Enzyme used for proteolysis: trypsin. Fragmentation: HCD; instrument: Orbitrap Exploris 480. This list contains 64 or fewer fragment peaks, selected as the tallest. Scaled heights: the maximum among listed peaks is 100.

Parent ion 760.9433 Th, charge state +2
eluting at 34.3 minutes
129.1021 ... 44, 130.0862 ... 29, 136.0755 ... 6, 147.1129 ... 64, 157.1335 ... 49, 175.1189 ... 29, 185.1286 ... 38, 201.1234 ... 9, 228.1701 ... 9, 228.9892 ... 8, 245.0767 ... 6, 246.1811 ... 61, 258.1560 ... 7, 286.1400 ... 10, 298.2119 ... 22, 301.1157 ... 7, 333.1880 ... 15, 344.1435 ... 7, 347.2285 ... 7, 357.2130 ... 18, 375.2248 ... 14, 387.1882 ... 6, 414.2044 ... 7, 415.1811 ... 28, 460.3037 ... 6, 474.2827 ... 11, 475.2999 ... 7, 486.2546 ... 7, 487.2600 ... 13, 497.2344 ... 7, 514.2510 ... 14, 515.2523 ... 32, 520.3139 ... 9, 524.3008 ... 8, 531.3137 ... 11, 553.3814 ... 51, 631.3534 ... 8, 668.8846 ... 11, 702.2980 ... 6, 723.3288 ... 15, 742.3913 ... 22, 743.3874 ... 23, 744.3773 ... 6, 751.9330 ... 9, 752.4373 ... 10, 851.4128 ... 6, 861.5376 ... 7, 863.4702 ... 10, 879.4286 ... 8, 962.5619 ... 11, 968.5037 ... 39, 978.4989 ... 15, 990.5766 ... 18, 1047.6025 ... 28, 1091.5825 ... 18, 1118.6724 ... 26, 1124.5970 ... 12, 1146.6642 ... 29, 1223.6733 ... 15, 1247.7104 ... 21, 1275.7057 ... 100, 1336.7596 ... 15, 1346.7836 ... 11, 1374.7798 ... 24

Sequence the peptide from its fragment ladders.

Precursor: m/z 760.9433; charge: 2+; neutral mass: 1519.872 Da.

y ladder from the C-terminus, baseline water + proton = 19.018:
y1 147.1129: +128.0951 = K
y2 246.1811: +99.0682 = V
y3 375.2248: +129.0437 = E
y? 531.3137: +156.0889 = a gap consistent with R, or G + V
y? 968.5037: +437.1900 = residues not identified by this step
y? 1124.5970: +156.0933 = R
y? 1223.6733: +99.0763 = V
y? 1336.7596: +113.0863 = L/I
Delta (MH+ - last y): 184.12 = a gap consistent with A + L/I

Take a proton (1.007) as the start and read the b series from the N-terminus:
b2 185.1286: +184.1213 = a gap consistent with A + L/I
b3 298.2119: +113.0833 = L/I
b5 553.3814: +255.1695 = a gap consistent with R + V
b? 861.5376: +308.1562 = residues not identified by this step
b? 990.5766: +129.0390 = E
b? 1047.6025: +57.0259 = G
b? 1146.6642: +99.0617 = V
b? 1275.7057: +129.0415 = E
b? 1374.7798: +99.0741 = V
What remains between the final b ion and the whole peptide (MH+, less water)? 128.09 = K

These steps get as far as [184.1213 Da]LVR[308.1562 Da]EGVEVK, leaving the gaps open. Each L may be isoleucine.

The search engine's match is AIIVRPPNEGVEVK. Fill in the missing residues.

The gap of 184.1213 is AI, calculated 184.121.
The gap of 308.1562 is PPN, calculated 308.148.
Calculated mass 1519.872 Da; observed 1519.872 Da.

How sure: very high
Identified fragments:
147.11: y1
246.18: y2
375.22: y3
531.31: y5
968.50: y9
1124.60: y10
1223.67: y11
1336.76: y12
668.88: y12++
185.13: b2
298.21: b3
553.38: b5
861.54: b8
990.58: b9
1047.60: b10
524.30: b10++
1146.66: b11
1275.71: b12
1374.78: b13
129.10: y1-H2O
130.09: y1-NH3
228.17: y2-H2O
357.21: y3-H2O
157.13: a2
1118.67: a11
1247.71: a12
1346.78: a13
751.93: precursor-H2O++
752.44: precursor-NH3++
286.14: int. EGV
301.12: int. NEG
415.18: int. EGVE
497.23: int. PNEGV